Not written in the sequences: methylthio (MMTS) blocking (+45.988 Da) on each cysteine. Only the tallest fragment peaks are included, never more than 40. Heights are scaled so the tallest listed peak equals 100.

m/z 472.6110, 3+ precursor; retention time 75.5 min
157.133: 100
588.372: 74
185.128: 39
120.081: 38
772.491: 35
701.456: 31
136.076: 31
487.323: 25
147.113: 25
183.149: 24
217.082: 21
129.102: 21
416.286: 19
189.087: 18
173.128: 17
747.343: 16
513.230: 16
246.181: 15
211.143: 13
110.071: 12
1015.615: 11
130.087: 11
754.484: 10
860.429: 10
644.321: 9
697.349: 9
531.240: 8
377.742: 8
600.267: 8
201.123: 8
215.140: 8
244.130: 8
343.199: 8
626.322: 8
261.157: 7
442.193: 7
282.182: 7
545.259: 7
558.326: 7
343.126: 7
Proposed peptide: AISESGVALTAGLVK [0.99]
PTMs: none
Formula: C62H110N16O21
Calculated mass: 1414.8031 Da
Error: +5.7 ppm
Cleavages seen: 10 of 14
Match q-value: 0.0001
Stretches of unproven order: A1-I2, S3-E4, S5-G6, G12-L13
Fragment annotation: y(1)-H2O (129.102); y(1)-NH3 (130.087); y(1) (147.113); a(2) (157.133); int. IS-CO (173.128); b(2) (185.128); int. SE-CO (189.087); int. IS (201.123); int. LT (215.140); int. SE (217.082); int. SGV (244.130); y(2) (246.181); int. LTAG (343.199); y(8)-H2O^2 (377.742); y(4) (416.286); y(5) (487.323); b(6) (545.259); y(6) (588.372); b(7) (644.321); b(8)-H2O (697.349); y(7) (701.456); y(8)-H2O (754.484); y(8) (772.491); y(11) (1015.615)

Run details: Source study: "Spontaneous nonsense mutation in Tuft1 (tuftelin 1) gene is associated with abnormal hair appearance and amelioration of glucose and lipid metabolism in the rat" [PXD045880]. Species: Rattus norvegicus. Sample conditions: strain: BXH6 recombinant inbred; material: liver; genotype: wild type. The sample was digested using trypsin. Data were collected with HCD fragmentation on Orbitrap Exploris 480.